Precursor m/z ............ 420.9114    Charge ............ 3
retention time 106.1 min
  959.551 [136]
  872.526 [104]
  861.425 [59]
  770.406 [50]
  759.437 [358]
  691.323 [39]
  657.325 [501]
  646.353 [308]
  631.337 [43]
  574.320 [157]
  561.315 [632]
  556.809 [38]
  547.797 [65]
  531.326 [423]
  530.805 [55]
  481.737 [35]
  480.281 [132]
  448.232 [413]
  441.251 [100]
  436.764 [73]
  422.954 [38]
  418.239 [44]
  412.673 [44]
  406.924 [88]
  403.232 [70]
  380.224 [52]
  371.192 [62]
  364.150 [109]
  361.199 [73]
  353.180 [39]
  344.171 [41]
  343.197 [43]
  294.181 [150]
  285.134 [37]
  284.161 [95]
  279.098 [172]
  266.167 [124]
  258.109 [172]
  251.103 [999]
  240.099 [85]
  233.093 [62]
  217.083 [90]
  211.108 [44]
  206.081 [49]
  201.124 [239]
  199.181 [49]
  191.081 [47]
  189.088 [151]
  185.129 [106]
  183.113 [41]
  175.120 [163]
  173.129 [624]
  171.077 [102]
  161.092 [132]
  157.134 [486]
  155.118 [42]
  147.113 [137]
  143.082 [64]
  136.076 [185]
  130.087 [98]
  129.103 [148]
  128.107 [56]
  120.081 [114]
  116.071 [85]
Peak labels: 129.10: y1-18 | 130.09: y1-17 | 147.11: y1 | 173.13: a2 | 183.11: b2-18 | 201.12: b2 | 266.17: y4^2 | 284.16: b3-18 | 371.19: b4-18 | 380.22: y6^2 | 418.24: y3 | 436.76: y7^2 | 480.28: y8^2 | 530.81: y9^2 | 531.33: y4 | 574.32: y10^2 | 646.35: y5 | 759.44: y6 | 872.53: y7 | 959.55: y8
Interpretation: ISTSILDLRDK
Estimated probability: 0.99
Other possibilities: none found
Elemental formula: C54H97N15O19 | Calculated monoisotopic mass: 1259.7085 Da | Error: +3.1 ppm | Cleavages seen: 9 of 10 | From protein: Calcium-activated chloride channel regulator 1 (CLCA1, A8K7I4) | Residues: 792-802 | Precursor neutral mass: 1259.712 Da

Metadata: The sample comes from Homo sapiens. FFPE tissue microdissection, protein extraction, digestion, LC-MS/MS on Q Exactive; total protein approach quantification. Sample conditions: material: colorectal tissue, microdissected cells (FFPE); clinical group: adenoma. The enzyme used for digestion was trypsin. The peptide ions were fragmented by HCD.